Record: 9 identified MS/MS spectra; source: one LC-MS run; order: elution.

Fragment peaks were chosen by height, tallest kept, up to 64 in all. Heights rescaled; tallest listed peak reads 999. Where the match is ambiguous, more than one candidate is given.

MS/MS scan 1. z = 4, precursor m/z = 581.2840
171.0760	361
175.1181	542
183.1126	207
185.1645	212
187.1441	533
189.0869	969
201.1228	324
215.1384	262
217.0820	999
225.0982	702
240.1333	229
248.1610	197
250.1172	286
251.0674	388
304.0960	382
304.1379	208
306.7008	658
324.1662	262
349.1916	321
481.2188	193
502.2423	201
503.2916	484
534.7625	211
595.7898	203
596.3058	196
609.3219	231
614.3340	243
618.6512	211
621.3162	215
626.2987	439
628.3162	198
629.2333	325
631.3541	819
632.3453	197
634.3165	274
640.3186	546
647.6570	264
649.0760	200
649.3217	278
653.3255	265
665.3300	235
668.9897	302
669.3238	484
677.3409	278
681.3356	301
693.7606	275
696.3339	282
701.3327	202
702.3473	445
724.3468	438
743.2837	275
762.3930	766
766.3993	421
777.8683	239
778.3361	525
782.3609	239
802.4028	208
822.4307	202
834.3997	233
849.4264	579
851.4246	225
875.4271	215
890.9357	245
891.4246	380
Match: SEVSHLIYHADTDKDTM[+15.9949]LTK selected as M+2
Match confidence: secure
Protein: Reticulocalbin-3 (pdam_00004487, A0A3M6V2D2) | Protein positions: 570-589 | Precursor neutral mass: 2321.107 Da (M+2 peak)
Annotation:
| m/z | ion |
|---|---|
| 189.0869 | a2 |
| 217.0820 | b2 |
| 248.1610 | y2 |
| 324.1662 | int VSH |
| 534.7625 | y9^2 |
| 609.3219 | y5 |
| 653.3255 | b6 |
| 668.9897 | y17^3 |
| 669.3238 | y17^3 M+1 |
| 696.3339 | y12^2 |
| 724.3468 | y6 |
| 766.3993 | b7 |
| 777.8683 | y13^2 |
| 802.4028 | y14-CH4SO^2 |
| 834.3997 | y14^2 |
| 890.9357 | y15^2 |

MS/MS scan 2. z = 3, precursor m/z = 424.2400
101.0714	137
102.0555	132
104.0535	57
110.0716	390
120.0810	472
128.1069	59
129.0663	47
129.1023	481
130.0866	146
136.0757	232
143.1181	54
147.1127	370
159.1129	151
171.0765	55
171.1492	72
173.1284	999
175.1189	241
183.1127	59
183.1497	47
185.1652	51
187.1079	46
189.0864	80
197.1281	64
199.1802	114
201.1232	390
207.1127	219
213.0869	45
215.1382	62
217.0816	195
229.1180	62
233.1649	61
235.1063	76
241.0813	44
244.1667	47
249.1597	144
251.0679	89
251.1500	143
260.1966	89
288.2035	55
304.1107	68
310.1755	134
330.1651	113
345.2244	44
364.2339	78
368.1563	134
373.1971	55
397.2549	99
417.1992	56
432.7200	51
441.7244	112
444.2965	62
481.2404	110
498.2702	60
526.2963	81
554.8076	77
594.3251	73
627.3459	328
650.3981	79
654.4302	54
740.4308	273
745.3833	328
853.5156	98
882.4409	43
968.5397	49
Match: TVTDILTEHIK selected as M+1
Match confidence: secure
Precursor neutral mass: 1269.698 Da (M+1 peak)
Annotation:
| m/z | ion |
|---|---|
| 102.0555 | imm. E |
| 110.0716 | imm. H |
| 129.1023 | y1-H2O |
| 130.0866 | y1-NH3 |
| 147.1127 | y1 |
| 173.1284 | a2 |
| 183.1127 | b2-H2O |
| 201.1232 | b2 |
| 260.1966 | y2 |
| 330.1651 | int TDI |
| 368.1563 | int TEH |
| 397.2549 | y3 |
| 417.1992 | b4 |
| 481.2404 | int LTEH |
| 526.2963 | y4 |
| 627.3459 | y5 |
| 740.4308 | y6 |
| 853.5156 | y7 |
| 968.5397 | y8 |

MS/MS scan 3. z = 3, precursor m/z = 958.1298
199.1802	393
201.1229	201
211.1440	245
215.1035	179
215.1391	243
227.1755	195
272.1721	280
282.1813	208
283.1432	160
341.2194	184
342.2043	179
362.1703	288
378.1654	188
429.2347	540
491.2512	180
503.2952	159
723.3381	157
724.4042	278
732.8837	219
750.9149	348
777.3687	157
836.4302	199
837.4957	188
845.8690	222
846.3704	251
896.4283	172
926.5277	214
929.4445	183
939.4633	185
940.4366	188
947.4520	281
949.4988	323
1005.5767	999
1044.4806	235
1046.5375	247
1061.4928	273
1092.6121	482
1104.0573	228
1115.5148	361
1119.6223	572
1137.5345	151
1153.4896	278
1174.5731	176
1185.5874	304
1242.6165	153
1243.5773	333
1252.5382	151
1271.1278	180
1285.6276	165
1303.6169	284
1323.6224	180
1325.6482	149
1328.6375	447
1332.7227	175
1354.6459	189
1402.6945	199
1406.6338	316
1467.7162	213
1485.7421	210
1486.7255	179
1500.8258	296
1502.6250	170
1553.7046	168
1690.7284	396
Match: TLDGNYDSNSRVDNNLSPAISVSYLR selected as M+2
Match confidence: probable
Precursor neutral mass: 2871.368 Da (M+2 peak)
Annotation:
| m/z | ion |
|---|---|
| 215.1391 | b2 |
| 282.1813 | int PAI |
| 503.2952 | y9^2 |
| 724.4042 | y6 |
| 837.4957 | y7 |
| 1005.5767 | y9 |
| 1046.5375 | y19^2 |
| 1092.6121 | y10 |
| 1104.0573 | y20^2 |
| 1185.5874 | y21^2 |
| 1242.6165 | y22^2 |
| 1271.1278 | y23^2 |
| 1328.6375 | y24^2 |

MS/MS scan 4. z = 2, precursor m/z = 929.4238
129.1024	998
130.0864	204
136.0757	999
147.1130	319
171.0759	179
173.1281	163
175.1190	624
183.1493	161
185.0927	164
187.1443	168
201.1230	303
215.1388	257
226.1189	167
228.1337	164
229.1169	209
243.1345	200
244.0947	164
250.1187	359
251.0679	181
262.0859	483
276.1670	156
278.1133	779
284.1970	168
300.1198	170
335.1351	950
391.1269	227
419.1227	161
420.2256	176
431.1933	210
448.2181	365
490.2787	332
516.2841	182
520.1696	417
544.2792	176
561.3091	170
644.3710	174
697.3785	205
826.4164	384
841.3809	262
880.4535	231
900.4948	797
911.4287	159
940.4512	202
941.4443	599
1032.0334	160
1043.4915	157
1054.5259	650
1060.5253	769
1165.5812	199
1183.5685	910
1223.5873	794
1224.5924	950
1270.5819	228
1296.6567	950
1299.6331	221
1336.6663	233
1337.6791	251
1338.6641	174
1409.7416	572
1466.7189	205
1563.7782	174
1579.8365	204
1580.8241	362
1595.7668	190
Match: TC[+57.0215]EEIYC[+57.0215]PALEAPFR selected as M+2
Match confidence: secure
Precursor neutral mass: 1856.833 Da (M+2 peak)
Annotation:
| m/z | ion |
|---|---|
| 136.0757 | imm. Y |
| 175.1190 | y1 |
| 262.0859 | b2 |
| 391.1269 | b3 |
| 419.1227 | int C[+57.0215]EE |
| 490.2787 | y4 |
| 520.1696 | b4 |
| 900.4948 | y8 |
| 1043.4915 | y9-NH3 |
| 1060.5253 | y9 |
| 1223.5873 | y10 |
| 1224.5924 | y10 M+1 |
| 1336.6663 | y11 |
| 1337.6791 | y11 M+1 |

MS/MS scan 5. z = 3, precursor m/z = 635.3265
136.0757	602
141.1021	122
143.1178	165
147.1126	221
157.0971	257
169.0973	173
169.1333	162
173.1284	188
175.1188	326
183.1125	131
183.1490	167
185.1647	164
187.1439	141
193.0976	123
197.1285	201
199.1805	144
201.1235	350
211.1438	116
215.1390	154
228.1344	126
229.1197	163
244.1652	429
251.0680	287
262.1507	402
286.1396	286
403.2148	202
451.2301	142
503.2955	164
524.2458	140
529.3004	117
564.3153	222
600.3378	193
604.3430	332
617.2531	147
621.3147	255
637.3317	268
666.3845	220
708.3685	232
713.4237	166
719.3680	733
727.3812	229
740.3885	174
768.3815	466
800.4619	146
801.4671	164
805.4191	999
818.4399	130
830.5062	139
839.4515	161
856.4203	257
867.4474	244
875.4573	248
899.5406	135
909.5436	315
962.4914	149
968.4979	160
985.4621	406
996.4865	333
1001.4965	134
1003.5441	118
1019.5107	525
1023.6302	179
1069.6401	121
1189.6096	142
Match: LHAELYEELPALFDSR selected as M+1
Match confidence: secure
Precursor neutral mass: 1902.958 Da (M+1 peak)
Annotation:
| m/z | ion |
|---|---|
| 136.0757 | imm. Y |
| 175.1188 | y1 |
| 262.1507 | y2 |
| 403.2148 | y7^2 |
| 451.2301 | b4 |
| 524.2458 | y4 |
| 564.3153 | b5 |
| 637.3317 | y5 |
| 708.3685 | y6 |
| 727.3812 | b6 |
| 805.4191 | y7 |
| 856.4203 | b7 |
| 985.4621 | b8 |

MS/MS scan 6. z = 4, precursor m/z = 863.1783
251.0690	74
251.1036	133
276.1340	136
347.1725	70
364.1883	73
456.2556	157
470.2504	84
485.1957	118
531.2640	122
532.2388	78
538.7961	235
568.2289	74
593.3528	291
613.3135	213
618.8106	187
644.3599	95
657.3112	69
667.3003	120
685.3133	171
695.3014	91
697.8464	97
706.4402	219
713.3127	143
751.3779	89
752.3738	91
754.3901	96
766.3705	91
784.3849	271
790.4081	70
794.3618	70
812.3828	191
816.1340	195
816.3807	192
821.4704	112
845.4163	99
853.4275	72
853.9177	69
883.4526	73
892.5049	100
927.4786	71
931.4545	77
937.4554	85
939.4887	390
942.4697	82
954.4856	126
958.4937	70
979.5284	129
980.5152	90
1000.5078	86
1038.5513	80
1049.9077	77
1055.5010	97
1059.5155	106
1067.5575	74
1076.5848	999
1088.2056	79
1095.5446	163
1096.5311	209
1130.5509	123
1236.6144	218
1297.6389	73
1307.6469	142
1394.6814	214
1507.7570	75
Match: SYIEGYVPSQGDTVVFQALSAC[+57.0215]PSADLPHALR selected as M+1
Match confidence: probable
Precursor neutral mass: 3448.684 Da (M+1 peak)
Annotation:
| m/z | ion |
|---|---|
| 251.1036 | b2 |
| 276.1340 | int FQ |
| 347.1725 | int FQA |
| 364.1883 | b3 |
| 485.1957 | int PSQGD |
| 532.2388 | b5-H2O |
| 538.7961 | y10^2 |
| 593.3528 | y5 |
| 618.8106 | y11^2 |
| 695.3014 | b6-H2O |
| 697.8464 | y13^2 |
| 706.4402 | y6 |
| 713.3127 | b6 |
| 754.3901 | y14^2 |
| 784.3849 | a7 |
| 794.3618 | b7-H2O |
| 812.3828 | b7 |
| 821.4704 | y7 |
| 845.4163 | y16-NH3^2 |
| 892.5049 | y8 |
| 927.4786 | y17^2 |
| 979.5284 | y9 |
| 1076.5848 | y10 |
| 1236.6144 | y11 |
| 1307.6469 | y12 |
| 1394.6814 | y13 |
| 1507.7570 | y14 |

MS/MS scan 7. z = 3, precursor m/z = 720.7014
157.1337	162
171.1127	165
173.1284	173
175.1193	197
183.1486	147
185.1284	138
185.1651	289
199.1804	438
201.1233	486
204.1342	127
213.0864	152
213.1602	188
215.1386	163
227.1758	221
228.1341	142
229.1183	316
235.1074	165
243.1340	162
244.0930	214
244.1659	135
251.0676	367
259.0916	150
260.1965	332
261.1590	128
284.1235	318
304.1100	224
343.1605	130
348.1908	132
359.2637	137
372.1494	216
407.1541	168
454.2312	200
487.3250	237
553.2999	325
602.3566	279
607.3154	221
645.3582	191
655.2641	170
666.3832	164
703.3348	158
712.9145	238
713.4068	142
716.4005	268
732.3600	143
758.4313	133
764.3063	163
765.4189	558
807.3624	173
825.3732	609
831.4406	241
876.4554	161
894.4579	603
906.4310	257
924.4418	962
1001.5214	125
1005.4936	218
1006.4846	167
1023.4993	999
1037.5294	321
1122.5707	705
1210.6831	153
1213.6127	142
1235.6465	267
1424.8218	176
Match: AGGGEPADLGVIVEEYDQVLK selected as M+1
Match confidence: secure
Protein: Adenylyl cyclase-associated protein (pdam_00015675, A0A3M6TZD8) | Protein positions: 26-46 | Precursor neutral mass: 2159.082 Da (M+1 peak)
Annotation:
| m/z | ion |
|---|---|
| 171.1127 | int LG |
| 185.1651 | int VI-CO |
| 201.1233 | int DL-CO |
| 213.1602 | int VI |
| 228.1341 | int QV |
| 229.1183 | int DL |
| 244.0930 | int DQ |
| 244.1659 | y4^2 |
| 259.0916 | int EE |
| 260.1965 | y2 |
| 284.1235 | int GEP |
| 343.1605 | int DQV |
| 359.2637 | y3 |
| 372.1494 | b5 |
| 407.1541 | int YDQ |
| 454.2312 | int PADLG |
| 487.3250 | y4 |
| 553.2999 | int PADLGV |
| 602.3566 | y5 |
| 655.2641 | b8 |
| 765.4189 | y6 |
| 807.3624 | b10-H2O |
| 825.3732 | b10 |
| 876.4554 | y7-H2O |
| 894.4579 | y7 |
| 906.4310 | b11-H2O |
| 924.4418 | b11 |
| 1005.4936 | y8-H2O |
| 1006.4846 | y8-NH3 |
| 1023.4993 | y8 |
| 1037.5294 | b12 |
| 1122.5707 | y9 |
| 1235.6465 | y10 |

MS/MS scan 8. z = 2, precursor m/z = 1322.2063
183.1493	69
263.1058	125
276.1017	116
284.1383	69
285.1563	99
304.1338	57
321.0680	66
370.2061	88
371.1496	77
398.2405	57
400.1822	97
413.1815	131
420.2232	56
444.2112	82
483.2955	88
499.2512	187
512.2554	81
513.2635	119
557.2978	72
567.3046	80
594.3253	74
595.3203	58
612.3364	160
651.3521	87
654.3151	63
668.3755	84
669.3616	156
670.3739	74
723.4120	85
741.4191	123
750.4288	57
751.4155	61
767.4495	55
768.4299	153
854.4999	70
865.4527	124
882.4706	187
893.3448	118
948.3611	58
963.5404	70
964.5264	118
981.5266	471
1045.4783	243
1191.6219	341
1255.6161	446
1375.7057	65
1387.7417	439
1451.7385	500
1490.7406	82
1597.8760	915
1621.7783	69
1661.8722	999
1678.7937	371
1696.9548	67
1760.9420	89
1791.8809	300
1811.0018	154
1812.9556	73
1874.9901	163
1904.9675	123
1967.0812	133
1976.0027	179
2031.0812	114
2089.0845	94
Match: VDVGQIGVNVPIPVPLPM[+15.9949]FSFTGSR selected as M+1
Match confidence: probable
Precursor neutral mass: 2642.398 Da (M+1 peak)
Annotation:
| m/z | ion |
|---|---|
| 285.1563 | int VGQ |
| 370.2061 | int GVNV |
| 398.2405 | int VGQI |
| 400.1822 | int DVGQ |
| 420.2232 | y4 |
| 499.2512 | b5 |
| 594.3253 | b6-H2O |
| 612.3364 | b6 |
| 651.3521 | b7-H2O |
| 654.3151 | y6 |
| 669.3616 | b7 |
| 768.4299 | b8 |
| 865.4527 | b9-NH3 |
| 882.4706 | b9 |
| 981.5266 | b10 |
| 1045.4783 | y9 |
| 1191.6219 | y11-CH4SO |
| 1255.6161 | y11 |
| 1387.7417 | y13-CH4SO |
| 1451.7385 | y13 |
| 1597.8760 | y15-CH4SO |
| 1661.8722 | y15 |
| 1696.9548 | y16-CH4SO |
| 1760.9420 | y16 |
| 1874.9901 | y17 |
| 1967.0812 | y19-CH4SO |
| 2031.0812 | y19 |

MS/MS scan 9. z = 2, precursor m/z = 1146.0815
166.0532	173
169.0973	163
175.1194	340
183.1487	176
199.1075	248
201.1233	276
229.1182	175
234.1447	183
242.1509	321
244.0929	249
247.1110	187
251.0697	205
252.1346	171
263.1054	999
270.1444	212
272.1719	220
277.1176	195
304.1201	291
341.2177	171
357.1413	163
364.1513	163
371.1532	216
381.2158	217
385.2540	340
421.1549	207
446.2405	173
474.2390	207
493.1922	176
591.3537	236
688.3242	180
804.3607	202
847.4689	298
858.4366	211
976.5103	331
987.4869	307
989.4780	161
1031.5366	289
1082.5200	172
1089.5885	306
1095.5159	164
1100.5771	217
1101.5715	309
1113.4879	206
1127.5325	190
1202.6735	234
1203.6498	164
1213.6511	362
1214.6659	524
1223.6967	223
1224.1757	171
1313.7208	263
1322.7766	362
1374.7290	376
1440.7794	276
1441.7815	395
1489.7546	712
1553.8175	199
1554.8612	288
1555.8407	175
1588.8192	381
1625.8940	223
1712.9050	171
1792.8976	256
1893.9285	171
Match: VEPATGFVDGDLIESFLDLPR selected as M+1
Match confidence: secure
Precursor neutral mass: 2290.148 Da (M+1 peak)
Annotation:
| m/z | ion |
|---|---|
| 175.1194 | y1 |
| 201.1233 | a2 |
| 229.1182 | b2 |
| 252.1346 | int PAT-H2O |
| 270.1444 | int PAT |
| 272.1719 | y2 |
| 364.1513 | int ESF |
| 385.2540 | y3 |
| 847.4689 | y7 |
| 976.5103 | y8 |
| 1031.5366 | y19^2 |
| 1089.5885 | y9 |
| 1202.6735 | y10 |
| 1374.7290 | y12 |
| 1489.7546 | y13 |
| 1588.8192 | y14 |
| 1792.8976 | y16 |

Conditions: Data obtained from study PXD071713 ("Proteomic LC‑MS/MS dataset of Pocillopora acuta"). Taxon: Pocillopora acuta. Experimental condition: material: whole larvae (pool of 10); time: planula larva. Enzyme used for proteolysis: trypsin. Mass spectrometer Q Exactive HF, fragmentation HCD.